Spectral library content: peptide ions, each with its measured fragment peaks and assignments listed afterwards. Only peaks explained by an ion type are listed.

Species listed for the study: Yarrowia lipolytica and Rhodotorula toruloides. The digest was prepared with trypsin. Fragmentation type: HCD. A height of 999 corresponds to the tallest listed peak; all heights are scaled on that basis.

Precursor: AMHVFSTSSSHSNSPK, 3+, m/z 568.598
110.070=207 = immonium H
120.079=28 = immonium F
129.101=40 = y1-H2O
175.088=99 = a2
209.138=103 = internal HV-CO
237.133=152 = internal HV
244.164=86 = y2
322.131=80 = b3-H2O
331.198=45 = y3
335.168=62 = y6++
340.142=342 = b3
378.685=38 = y7++
384.202=48 = internal HVF
422.206=27 = y8++
439.210=114 = b4
465.716=60 = y9++
501.238=999 = y14+++
516.239=62 = y10++
532.270=142 = y5
544.919=142 = y15+++
550.747=38 = y11-H2O++
559.756=169 = y11++
562.596=108 = p-H2O+++
586.283=55 = b5
624.283=72 = y12-H2O++
633.291=506 = y12++
669.323=85 = y6
673.824=71 = y13-H2O++
682.825=314 = y13++
721.806=40 = b14-H2O++
730.809=48 = b14++
751.354=263 = y14++
756.353=74 = y7
825.372=36 = y8-H2O
843.389=79 = y8
930.428=138 = y9
1031.470=61 = y10
1118.501=123 = y11
1265.563=75 = y12
How sure: 99%

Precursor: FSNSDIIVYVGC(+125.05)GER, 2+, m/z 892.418
120.080=123 = immonium F
175.118=59 = y1
202.081=95 = internal SN
207.114=27 = a2
227.174=20 = internal II
235.106=38 = b2
299.098=23 = internal NSD-H2O
316.149=34 = internal SDI
317.108=52 = internal NSD
331.137=23 = b3-H2O
349.152=31 = b3
361.183=30 = y3
404.139=74 = internal SNSD
430.190=40 = internal NSDI
436.183=33 = b4
533.199=65 = b5-H2O
534.184=44 = b5-NH3
551.209=178 = b5
589.240=46 = y4
636.302=48 = a6
646.264=398 = y5
664.293=102 = b6
745.329=273 = y6
749.378=32 = a7
759.370=34 = b7-H2O
760.351=34 = b7-NH3
777.375=47 = b7
876.442=45 = b8
908.392=800 = y7
1007.460=919 = y8
1120.544=999 = y9
1233.629=280 = y10
1348.657=196 = y11
1435.687=152 = y12
1549.724=64 = y13
How sure: 99%

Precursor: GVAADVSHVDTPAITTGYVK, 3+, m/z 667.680
110.071=79 = immonium H
129.102=758 = a2
136.075=109 = immonium Y
147.113=107 = y1
157.097=295 = b2
228.134=159 = b3
246.179=70 = y2
271.180=61 = a4
299.174=80 = b4
475.270=115 = y9++
701.374=121 = y13++
744.890=198 = y14++
794.427=134 = y15++
842.936=78 = y16-H2O++
851.941=635 = y16++
852.484=76 = y8
887.459=468 = y17++
913.976=82 = y18-H2O++
922.977=999 = y18++
949.540=171 = y9
1165.617=204 = y11
1264.685=115 = y12
How sure: 99%

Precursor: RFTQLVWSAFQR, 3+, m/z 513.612
120.080=57 = immonium F
159.092=258 = immonium W
175.119=53 = y1
185.165=160 = internal LV-CO
213.160=93 = internal LV
258.140=35 = b4-H2O++
267.146=39 = b4++
274.118=19 = internal WS
286.153=30 = y2-NH3
303.177=21 = y2
323.688=68 = b5++
373.222=31 = b6++
389.188=148 = y6-NH3++
397.701=70 = y6++
450.247=148 = y3
466.262=95 = b7++
521.284=204 = y4
533.284=396 = b4
608.316=500 = y5
618.374=121 = a5
646.368=721 = b5
717.441=107 = a6
745.437=541 = b6
776.386=49 = y6-H2O
777.369=22 = y6-NH3
794.395=999 = y6
893.464=81 = y7
931.513=43 = b7
How sure: 99%

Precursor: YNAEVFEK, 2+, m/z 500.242
120.080=22 = immonium F
129.102=42 = y1-H2O
130.086=32 = y1-NH3
136.075=999 = immonium Y
147.112=81 = y1
186.087=25 = internal NA
201.087=36 = internal AE
229.118=15 = internal EV
247.144=14 = internal VF
250.119=73 = a2
258.145=59 = y2-H2O
259.107=15 = internal FE-H2O
261.087=136 = b2-NH3
276.155=97 = y2
277.118=22 = internal FE
278.113=288 = b2
300.155=46 = internal AEV
315.129=28 = internal NAE
332.124=23 = b3-NH3
349.151=50 = b3
376.186=19 = internal EVF
414.198=29 = internal NAEV
423.224=229 = y3
447.223=21 = internal AEVF
461.168=70 = b4-NH3
478.193=14 = b4
491.729=44 = p-NH3++
522.292=250 = y4
633.324=35 = y5-H2O
651.335=177 = y5
722.371=758 = y6
819.387=195 = y7-NH3
836.413=472 = y7
How sure: 99%

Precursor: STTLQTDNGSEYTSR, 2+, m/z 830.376
175.118=126 = y1
272.124=463 = b3-H2O
385.207=212 = b4-H2O
526.263=255 = y4
620.265=165 = y11-H2O++
799.356=179 = y7
913.404=336 = y8
1028.427=344 = y9
1129.473=999 = y10
1239.519=146 = y11-H2O
1240.498=195 = y11-NH3
1257.530=787 = y11
1370.611=126 = y12
How sure: 99%